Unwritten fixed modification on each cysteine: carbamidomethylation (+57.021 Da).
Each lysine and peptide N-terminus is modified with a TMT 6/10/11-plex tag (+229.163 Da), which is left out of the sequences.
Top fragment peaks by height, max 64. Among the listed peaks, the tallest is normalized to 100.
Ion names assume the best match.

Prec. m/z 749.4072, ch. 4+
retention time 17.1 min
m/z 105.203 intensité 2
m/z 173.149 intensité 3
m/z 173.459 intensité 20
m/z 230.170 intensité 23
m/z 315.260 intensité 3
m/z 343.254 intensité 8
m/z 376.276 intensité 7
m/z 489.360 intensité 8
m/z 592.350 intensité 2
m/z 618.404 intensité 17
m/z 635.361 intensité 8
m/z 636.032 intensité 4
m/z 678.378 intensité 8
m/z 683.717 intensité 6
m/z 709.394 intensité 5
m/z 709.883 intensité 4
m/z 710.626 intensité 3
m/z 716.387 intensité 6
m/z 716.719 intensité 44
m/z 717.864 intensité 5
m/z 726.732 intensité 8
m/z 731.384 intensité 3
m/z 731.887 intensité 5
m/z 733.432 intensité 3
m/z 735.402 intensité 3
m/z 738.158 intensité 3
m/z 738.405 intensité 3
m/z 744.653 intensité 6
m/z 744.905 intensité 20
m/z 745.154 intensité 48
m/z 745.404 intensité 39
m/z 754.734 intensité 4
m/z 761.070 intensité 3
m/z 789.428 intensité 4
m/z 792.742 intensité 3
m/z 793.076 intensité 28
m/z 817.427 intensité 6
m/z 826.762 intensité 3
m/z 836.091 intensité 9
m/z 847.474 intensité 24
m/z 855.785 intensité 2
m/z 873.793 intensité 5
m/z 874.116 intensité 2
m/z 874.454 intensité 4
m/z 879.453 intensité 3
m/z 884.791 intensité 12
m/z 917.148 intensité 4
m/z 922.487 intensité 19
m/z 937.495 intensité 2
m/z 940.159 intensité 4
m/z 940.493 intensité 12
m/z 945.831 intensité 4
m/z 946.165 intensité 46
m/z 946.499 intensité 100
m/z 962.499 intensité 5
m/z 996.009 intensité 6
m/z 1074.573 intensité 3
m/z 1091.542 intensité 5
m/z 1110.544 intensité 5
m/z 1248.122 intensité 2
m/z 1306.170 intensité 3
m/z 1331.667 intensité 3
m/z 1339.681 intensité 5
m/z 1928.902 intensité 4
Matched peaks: tag ion 230.170, a1 315.260, b1 343.254, y1 376.276, y2 489.360, b10+++ 592.350, y3 618.404, b11+++ 635.361, b12+++ 678.378, y11+++ 683.717, b9++ 709.394, b13+++ 716.719, y12+++ 726.732, internal KEED 731.384, y4 733.432, parent-H2O++++ 744.905, parent-NH3++++ 745.154, parent-NH3++++ M+1 745.404, b14+++ 754.734, y9++ 789.428, b15+++ 793.076, b6 817.427, y15+++ 826.762, b16+++ 836.091, y5 847.474, y16+++ 855.785, b17+++ 873.793, y17+++ 884.791, y6 962.499, b13++ 1074.573, y7 1091.542
Proposed peptide: LSSGNEENKKEEDNDEIK
Estimated probability: 0.99
Runners-up: nothing close
Mods: only the fixed ones
Formula: C115[13C]16H216N28[15N]4O46
Cleavages seen: 14 of 17
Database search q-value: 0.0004
Protein: Cysteine and histidine-rich domain-containing protein 1 (CHORDC1, Q9UHD1)
Residues: 135-152

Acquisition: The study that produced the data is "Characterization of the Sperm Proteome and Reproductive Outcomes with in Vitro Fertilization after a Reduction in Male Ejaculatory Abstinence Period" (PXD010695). The sample comes from Homo sapiens. Experimental condition: material: sperm from semen; clinical group: normal. enzyme=trypsin. These are HCD spectra acquired on Orbitrap Fusion.